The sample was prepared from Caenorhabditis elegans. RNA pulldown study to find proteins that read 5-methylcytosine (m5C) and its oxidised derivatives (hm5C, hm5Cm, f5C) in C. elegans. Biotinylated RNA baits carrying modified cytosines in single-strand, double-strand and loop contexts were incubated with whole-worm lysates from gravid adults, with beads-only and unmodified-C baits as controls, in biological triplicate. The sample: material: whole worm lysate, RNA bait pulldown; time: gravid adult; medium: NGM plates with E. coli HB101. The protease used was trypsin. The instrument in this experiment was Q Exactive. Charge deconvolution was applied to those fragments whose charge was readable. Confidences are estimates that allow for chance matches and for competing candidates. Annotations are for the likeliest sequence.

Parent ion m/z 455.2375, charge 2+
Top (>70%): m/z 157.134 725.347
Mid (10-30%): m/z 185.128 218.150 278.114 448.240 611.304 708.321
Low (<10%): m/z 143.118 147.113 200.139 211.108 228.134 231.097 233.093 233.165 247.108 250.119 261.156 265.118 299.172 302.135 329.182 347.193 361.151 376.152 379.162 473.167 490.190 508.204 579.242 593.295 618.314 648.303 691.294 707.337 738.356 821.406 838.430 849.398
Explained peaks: 147.113 (y1); 218.150 (y2); 347.193 (y3); 448.240 (y4); 611.304 (y5); 725.347 (y6); 838.430 (y7); 185.128 (b2); 299.172 (b3); 200.139 (y2-H2O); 329.182 (y3-H2O); 593.295 (y5-H2O); 707.337 (y6-H2O); 708.321 (y6-NH3); 821.406 (y7-NH3); 157.134 (a2); 228.134 (int(LN)); 231.097 (int(TE)); 247.108 (int(YT-H2O)); 250.119 (int(NY-CO)); 265.118 (int(YT)); 278.114 (int(NY)); 302.135 (int(TEA)); 361.151 (int(NYT-H2O)); 379.162 (int(NYT)); 508.204 (int(NYTE))
Putative peptide: ALNYTEAK
ID confidence: very strong
PTMs: none; Precursor mass error: +0.1 ppm; Bonds covered: 7 of 7; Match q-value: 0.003; Protein match: Small ribosomal subunit protein eS4 (rps-4, Q9N3X2); Location: 54-61; Observed mass: 908.460 Da; Peptide ends: one end was not made by the enzyme; Residues the ladder does not order: none